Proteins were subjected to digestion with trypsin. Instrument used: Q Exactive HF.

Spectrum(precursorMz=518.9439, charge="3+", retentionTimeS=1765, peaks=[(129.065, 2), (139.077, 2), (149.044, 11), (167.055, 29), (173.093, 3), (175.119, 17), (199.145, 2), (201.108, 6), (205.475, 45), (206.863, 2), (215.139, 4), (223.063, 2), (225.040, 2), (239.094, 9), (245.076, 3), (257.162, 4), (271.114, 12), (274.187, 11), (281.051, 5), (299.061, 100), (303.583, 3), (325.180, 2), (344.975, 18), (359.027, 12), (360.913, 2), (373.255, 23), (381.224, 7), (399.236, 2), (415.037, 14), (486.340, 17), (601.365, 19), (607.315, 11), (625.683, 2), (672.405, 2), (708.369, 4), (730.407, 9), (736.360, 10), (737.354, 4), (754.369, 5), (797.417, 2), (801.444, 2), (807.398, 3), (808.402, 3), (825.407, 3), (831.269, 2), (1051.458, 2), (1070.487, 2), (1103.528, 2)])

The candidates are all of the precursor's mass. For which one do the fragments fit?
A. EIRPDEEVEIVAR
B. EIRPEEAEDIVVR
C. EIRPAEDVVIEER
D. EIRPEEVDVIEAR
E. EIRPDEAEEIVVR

(B)
A count of matched b and y ions gives 2 for A, 10 for B, 2 for C, 4 for D and 5 for E.

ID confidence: 99%
Peak identities: 175.12 y1, 215.14 a2, 257.16 y2-NH3, 274.19 y2, 373.26 y3, 381.22 b3-H2O, 399.24 b3, 486.34 y4, 601.37 y5, 607.32 b5-H2O, 730.41 y6, 736.36 b6-H2O, 754.37 b6, 797.42 a7, 801.44 y7, 807.40 b7-H2O, 825.41 b7, 1051.46 b9-H2O